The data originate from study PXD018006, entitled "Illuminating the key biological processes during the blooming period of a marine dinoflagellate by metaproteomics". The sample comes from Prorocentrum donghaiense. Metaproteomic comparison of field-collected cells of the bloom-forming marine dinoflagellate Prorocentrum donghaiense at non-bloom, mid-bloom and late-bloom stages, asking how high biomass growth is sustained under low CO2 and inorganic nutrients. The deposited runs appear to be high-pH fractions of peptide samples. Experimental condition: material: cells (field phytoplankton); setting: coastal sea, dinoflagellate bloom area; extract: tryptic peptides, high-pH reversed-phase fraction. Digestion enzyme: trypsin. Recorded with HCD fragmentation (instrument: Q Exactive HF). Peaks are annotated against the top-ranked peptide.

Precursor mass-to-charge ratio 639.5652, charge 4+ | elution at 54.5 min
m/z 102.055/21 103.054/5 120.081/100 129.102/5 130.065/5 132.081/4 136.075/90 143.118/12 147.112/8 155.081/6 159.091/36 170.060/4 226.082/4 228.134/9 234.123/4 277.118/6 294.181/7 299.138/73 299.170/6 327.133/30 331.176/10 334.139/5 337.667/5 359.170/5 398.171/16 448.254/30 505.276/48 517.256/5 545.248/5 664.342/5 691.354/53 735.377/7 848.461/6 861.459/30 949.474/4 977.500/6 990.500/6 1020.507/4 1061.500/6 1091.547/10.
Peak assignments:
147.112  y1
294.181  y2
448.254  y4
505.276  y5
691.354  y6
861.459  y8
990.500  y9
327.133  b2
398.171  b3
1061.500  b10
129.102  y1-H2O
337.667  y6-NH3 2+
299.138  a2
155.081  GP internal
277.118  FE internal
334.139  FEG internal
359.170  GPGF internal
102.055  immonium E
120.081  immonium F
136.075  immonium Y
159.091  immonium W
Rank 1: YYAAGEVHGLIEDFEGIWGPGFK (confidence 90%)
Molecular formula: C122H167N27O34
Calculated mass: 2554.2169 Da
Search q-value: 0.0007
Measured neutral mass: 2554.232 Da
Order not shown by the fragments: A4-L10, I11-F14, G16-I17, P20-G21